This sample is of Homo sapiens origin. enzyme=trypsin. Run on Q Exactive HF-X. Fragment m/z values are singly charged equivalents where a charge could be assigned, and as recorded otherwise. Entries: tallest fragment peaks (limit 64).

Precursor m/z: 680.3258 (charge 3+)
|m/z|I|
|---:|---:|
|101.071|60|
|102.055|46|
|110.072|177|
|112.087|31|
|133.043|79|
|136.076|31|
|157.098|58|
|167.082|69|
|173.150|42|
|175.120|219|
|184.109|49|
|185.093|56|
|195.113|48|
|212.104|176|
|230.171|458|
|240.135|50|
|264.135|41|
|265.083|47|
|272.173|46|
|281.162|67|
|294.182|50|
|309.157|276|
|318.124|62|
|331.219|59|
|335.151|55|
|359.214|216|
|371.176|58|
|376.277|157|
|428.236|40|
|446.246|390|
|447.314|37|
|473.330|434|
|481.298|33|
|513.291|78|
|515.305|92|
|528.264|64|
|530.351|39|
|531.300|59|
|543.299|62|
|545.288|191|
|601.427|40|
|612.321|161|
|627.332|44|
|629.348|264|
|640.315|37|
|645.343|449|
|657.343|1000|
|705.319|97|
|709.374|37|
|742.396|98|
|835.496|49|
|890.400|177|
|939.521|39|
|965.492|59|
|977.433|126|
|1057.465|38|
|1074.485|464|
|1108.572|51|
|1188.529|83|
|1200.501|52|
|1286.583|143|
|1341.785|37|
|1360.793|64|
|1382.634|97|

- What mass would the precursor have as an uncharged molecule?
  With 1.00728 as the proton mass, (m/z − 1.00728) × 3 = 2037.956 Da.

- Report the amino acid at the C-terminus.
  R = arginine.

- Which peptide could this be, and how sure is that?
  [TMT6plex]-ESPNPPNPSGQC[Carbamidomethyl]PIC[Carbamidomethyl]R (99%)

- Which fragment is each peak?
  * 101.071 = Imm-Q
* 102.055 = Imm-E
* 112.087 = Imm-R-NH3
* 133.043 = Imm-C(cam)
* 157.098 = SP-CO internal
* 167.082 = SP-H2O internal
* 175.120 = y1
* 184.109 = PN-CO internal
* 185.093 = SP internal
* 195.113 = PP internal
* 212.104 = PN internal
* 230.171 = intact tag
* 309.157 = PNP internal
* 318.124 = y2-NH3
* 331.219 = a1
* 335.151 = y2
* 359.214 = b1
* 371.176 = C[Carbamidomethyl]PI internal
* 428.236 = b2-H2O
* 446.246 = b2
* 515.305 = a3
* 528.264 = y4-NH3
* 543.299 = b3
* 545.288 = y4
* 629.348 = a4
* 640.315 = b4-NH3
* 657.343 = b4
* 705.319 = y5
* 890.400 = y7
* 965.492 = b7
* 977.433 = y8
* 1057.465 = y9-NH3
* 1074.485 = y9
* 1188.529 = y10
* 1382.634 = y12

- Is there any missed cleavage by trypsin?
  The peptide contains none.

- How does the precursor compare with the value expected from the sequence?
  The computed m/z is 680.3261; the error is therefore -0.4 ppm.

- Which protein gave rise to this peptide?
  Large ribosomal subunit protein mL66 (MRPS18A, Q9NVS2), residues 59 to 74.

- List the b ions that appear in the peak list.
  b1, b2, b3, b4 and b7.